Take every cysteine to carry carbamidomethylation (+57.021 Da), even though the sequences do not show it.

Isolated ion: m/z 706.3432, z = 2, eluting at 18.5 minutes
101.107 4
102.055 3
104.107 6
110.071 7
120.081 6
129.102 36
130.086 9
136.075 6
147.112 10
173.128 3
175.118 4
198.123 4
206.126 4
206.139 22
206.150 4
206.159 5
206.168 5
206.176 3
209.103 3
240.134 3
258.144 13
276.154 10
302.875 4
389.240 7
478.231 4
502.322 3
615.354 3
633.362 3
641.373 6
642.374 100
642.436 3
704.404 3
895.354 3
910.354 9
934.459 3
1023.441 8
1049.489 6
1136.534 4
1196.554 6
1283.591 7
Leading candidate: KSFN[+0.9840]DDAMLIEK
Confidence in the match: 99%
Precursor mass error: +1.2 ppm | Bond coverage: 10 of 11 | Protein match: Methylcrotonoyl-CoA carboxylase subunit alpha, mitochondrial (Mccc1, Q99MR8) | Location: 233-244 | Observed mass: 1410.672 Da | Residues the ladder does not order: none
Marked peaks: y1 at 147.11 | y2 at 276.15 | y3 at 389.24 | y4 at 502.32 | y5 at 633.36 | y6 at 704.40 | y8 at 934.46 | y9 at 1049.49 | y10 at 1196.55 | y11 at 1283.59 | b4 at 478.23 | b8 at 910.35 | b9 at 1023.44 | b10 at 1136.53 | y1-H2O at 129.10 | y1-NH3 at 130.09 | y2-H2O at 258.14 | y5-H2O at 615.35 | b2-H2O at 198.12 | a1 at 101.11 | imm(E) at 102.06 | imm(F) at 120.08

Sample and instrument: In terms of species, the sample is from Mus musculus. The sample: treatment: anti-MCCA antibody pull-down. Digestion of the proteins employed trypsin. Peptides were fragmented with HCD and the spectra were recorded on Q Exactive.